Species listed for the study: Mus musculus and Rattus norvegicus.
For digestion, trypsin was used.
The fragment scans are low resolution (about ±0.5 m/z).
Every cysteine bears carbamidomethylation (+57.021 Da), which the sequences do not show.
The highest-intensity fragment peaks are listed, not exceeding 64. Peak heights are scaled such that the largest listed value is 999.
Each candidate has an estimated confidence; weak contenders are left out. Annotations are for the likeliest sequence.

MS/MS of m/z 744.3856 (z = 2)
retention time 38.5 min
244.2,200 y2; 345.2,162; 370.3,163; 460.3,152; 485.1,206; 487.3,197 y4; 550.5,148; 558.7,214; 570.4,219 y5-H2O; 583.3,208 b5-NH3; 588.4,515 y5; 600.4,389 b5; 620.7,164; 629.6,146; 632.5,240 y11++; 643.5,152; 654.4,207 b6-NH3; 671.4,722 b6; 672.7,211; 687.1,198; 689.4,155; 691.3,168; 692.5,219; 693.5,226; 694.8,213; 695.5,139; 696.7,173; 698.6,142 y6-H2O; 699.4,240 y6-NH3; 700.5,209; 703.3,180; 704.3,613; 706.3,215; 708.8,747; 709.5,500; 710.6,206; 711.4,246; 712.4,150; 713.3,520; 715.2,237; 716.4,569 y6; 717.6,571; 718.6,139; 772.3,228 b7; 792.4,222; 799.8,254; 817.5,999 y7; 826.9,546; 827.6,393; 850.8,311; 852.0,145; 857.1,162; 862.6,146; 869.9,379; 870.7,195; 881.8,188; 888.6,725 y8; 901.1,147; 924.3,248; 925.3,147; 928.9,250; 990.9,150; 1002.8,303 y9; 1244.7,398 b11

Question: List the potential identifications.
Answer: (pyro)-QIFNNATQTSRPK
How sure: 0.99
Next best: -

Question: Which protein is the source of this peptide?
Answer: NACHT and WD repeat domain-containing protein 2 (Nwd2, Q6P5U7, Mus musculus), residues 1664 to 1676.